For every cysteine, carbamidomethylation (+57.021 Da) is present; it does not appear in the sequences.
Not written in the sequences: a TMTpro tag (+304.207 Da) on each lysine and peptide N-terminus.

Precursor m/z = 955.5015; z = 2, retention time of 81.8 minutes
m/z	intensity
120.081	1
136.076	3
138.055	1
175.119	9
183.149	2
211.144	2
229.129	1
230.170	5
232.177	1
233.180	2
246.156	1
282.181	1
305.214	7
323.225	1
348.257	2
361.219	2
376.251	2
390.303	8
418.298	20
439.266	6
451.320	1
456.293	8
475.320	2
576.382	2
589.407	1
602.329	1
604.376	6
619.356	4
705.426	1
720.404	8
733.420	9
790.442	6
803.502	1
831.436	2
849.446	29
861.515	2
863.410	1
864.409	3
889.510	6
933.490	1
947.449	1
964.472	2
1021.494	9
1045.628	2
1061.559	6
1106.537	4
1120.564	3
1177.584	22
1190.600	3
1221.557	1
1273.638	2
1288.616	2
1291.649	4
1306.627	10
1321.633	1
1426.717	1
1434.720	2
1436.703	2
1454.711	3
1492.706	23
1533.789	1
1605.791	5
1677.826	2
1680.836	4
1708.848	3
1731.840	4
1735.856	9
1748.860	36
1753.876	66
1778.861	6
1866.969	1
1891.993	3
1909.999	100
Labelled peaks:
ion	m/z
imm(Y)	136.076
y1+	175.119
PL-CO internal	183.149
PL internal	211.144
y2-NH3+	229.129
y2+	246.156
PLA internal	282.181
tag ion	305.214
a1+	390.303
b1+	418.298
y4-NH3+	439.266
y4+	456.293
a2+	576.382
y5-NH3+	602.329
b2+	604.376
y5+	619.356
a3+	705.426
y6+	720.404
b3+	733.420
b4+	790.442
y7-H2O+	831.436
y7+	849.446
a5+	861.515
b5+	889.510
y8-NH3+	947.449
y8+	964.472
y9+	1021.494
b7+	1061.559
y10+	1120.564
y11+	1177.584
b8+	1190.600
b9-H2O+	1273.638
y12-H2O+	1288.616
b9+	1291.649
y12+	1306.627
a10+	1426.717
b10-H2O+	1436.703
b10+	1454.711
y13+	1492.706
precursor+	1909.999
Peptide: LWEGVGDETYPLAR
Confidence: 99%
Competing matches: n/a
Formula: C81[13C]7H133N19[15N]2O26 | Error: -1.1 ppm | Bonds covered: 12 of 13 | From protein: Diacylglycerol kinase (Dgke, A0A096UWG9) | Position in protein: 456-469 | Taxon: Rattus norvegicus | Residues whose order the peaks leave open: P11-L12

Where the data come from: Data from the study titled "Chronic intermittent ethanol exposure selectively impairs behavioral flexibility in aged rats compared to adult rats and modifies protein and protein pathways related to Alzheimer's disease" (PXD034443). The sample was sourced from Rattus norvegicus. The sample: material: hippocampus; time: young adult (8 weeks old at start); tmt mix: ethanol gavage and water gavage rats; fraction: 24. Cleavage enzyme: trypsin. Source instrument: Q Exactive HF.